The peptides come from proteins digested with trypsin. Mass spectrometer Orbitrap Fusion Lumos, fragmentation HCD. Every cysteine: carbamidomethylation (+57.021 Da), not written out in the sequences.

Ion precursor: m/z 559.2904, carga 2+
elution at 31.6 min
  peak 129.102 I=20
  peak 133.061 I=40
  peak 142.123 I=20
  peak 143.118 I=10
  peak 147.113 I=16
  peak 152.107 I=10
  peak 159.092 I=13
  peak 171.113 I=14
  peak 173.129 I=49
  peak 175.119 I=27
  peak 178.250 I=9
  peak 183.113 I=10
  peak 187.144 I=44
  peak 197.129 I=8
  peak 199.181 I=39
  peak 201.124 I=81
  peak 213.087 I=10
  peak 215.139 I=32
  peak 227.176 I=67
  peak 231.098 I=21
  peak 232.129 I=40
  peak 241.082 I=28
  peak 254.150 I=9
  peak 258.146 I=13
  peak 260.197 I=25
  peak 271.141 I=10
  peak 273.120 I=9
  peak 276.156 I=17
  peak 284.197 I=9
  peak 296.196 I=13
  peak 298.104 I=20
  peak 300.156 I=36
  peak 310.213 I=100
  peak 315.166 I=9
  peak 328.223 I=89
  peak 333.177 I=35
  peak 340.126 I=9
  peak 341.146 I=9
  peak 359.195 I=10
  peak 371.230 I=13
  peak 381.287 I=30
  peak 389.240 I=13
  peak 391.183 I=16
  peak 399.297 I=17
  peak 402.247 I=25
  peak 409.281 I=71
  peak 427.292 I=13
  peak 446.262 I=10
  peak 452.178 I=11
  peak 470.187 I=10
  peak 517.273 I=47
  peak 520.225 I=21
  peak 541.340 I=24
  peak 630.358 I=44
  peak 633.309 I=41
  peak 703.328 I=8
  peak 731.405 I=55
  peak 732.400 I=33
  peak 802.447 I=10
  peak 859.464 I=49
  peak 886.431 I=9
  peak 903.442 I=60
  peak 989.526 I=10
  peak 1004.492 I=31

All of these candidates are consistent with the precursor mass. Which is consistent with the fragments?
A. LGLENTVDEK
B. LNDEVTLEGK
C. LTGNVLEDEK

Option C. b and y ions matched in the spectrum: 6 for A, 4 for B and 8 for C.

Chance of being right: 99%
Matched peaks: 147.113 y1, 276.156 y2, 391.183 y3, 520.225 y4, 633.309 y5, 903.442 y8, 1004.492 y9, 215.139 b2, 129.102 y1-H2O, 258.146 y2-H2O, 197.129 b2-H2O, 254.150 b3-H2O, 187.144 a2
Further peaks fit a co-eluting peptide: EEGATLDNIR, 2+, precursor 559.28. Ions: 175.119 y1, 402.247 y3, 517.273 y4, 630.358 y5, 731.405 y6, 802.447 y7, 859.464 y8